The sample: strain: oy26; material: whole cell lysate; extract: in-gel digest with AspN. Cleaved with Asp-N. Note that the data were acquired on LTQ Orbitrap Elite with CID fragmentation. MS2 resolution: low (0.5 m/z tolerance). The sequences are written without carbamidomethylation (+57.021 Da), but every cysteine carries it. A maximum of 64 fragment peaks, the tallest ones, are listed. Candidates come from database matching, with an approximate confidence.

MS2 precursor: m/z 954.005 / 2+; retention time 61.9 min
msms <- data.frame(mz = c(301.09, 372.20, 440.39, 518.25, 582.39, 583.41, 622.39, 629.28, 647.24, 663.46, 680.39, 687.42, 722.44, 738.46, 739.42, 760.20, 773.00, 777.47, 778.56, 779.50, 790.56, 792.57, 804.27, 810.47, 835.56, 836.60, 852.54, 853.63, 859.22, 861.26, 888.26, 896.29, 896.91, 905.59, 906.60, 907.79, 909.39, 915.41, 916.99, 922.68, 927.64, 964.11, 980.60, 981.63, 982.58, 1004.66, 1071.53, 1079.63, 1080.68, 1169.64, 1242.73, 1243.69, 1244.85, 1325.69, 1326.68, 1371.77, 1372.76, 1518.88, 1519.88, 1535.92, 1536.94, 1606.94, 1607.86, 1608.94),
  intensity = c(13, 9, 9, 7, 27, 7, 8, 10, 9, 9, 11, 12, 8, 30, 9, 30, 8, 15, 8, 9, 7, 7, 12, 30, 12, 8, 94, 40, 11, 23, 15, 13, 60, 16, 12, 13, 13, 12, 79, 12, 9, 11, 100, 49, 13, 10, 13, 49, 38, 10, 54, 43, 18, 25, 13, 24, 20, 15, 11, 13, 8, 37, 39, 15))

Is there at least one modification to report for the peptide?
No modification to report.

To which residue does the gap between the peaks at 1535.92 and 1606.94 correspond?
The observed gap, 71.02, agrees with the residue mass of alanine (A), 71.04.

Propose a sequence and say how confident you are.
- DATTFEYVKNRPLAPKG, probability 0.99

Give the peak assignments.
301.09 y3
372.20 y4
582.39 y6
738.46 y7
852.54 y8
980.60 y9
1079.63 y10
1242.73 y11
1371.77 y12
1518.88 y13
760.20 y13^2+
861.26 y15^2+
896.91 y16^2+
1169.64 b10
1325.69 b11
663.46 b11^2+
1535.92 b13
1606.94 b14
835.56 y8-NH3
518.25 b5-H2O
647.24 b6-H2O
909.39 b8-H2O
810.47 y14^2+ or b7-H2O
583.41 y6 13C
739.42 y7 13C
836.60 y8-NH3 13C
853.63 y8 13C
981.63 y9 13C
1080.68 y10 13C
1243.69 y11 13C
1326.68 b11 13C
1372.76 y12 13C
1519.88 y13 13C
1536.94 b13 13C
1607.86 b14 13C

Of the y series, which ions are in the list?
y3, y4, y6, y7, y8, y9, y10, y11, y12, y13, y15 and y16.